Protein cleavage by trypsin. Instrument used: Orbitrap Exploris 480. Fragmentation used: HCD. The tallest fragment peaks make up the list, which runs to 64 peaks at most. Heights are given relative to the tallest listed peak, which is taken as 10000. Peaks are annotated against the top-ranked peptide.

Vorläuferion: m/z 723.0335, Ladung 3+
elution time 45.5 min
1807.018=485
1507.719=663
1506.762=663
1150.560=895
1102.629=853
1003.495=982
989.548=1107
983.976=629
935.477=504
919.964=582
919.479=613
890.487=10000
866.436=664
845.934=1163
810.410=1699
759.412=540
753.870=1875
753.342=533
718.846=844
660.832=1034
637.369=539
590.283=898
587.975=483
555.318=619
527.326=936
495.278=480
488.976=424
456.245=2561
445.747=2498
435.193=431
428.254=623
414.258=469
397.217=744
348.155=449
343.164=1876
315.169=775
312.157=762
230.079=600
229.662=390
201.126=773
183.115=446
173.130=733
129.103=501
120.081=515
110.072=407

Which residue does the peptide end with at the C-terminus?
K = lysine.

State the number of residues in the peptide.
The peptide has 19 residues.

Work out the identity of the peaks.
590.283 → y5
753.342 → y6
866.436 → y7
1003.495 → y8
1150.560 → y9
660.832 → y11++
1506.762 → y13
753.870 → y13++
810.410 → y14++
845.934 → y15++
919.479 → y16++
983.976 → y17++
201.126 → b2
129.103 → y1-H2O
183.115 → b2-H2O
312.157 → b3-H2O
173.130 → a2
348.155 → EFA internal
435.193 → SEFA internal
110.072 → imm H
120.081 → imm F

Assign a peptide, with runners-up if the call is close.
LSEFAIADGIFHLYGQEEK, probability 99%

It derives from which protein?
non-specific serine/threonine protein kinase (SAMN02745219_01301, A0A1M6EVT3, Desulfofundulus thermosubterraneus), residues 168 to 186.

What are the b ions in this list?
b2.

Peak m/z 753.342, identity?
mz=753.342; ion=y6; description=the last 6 residues (YGQEEK), charge 1+

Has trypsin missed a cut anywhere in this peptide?
Missed cleavages: none.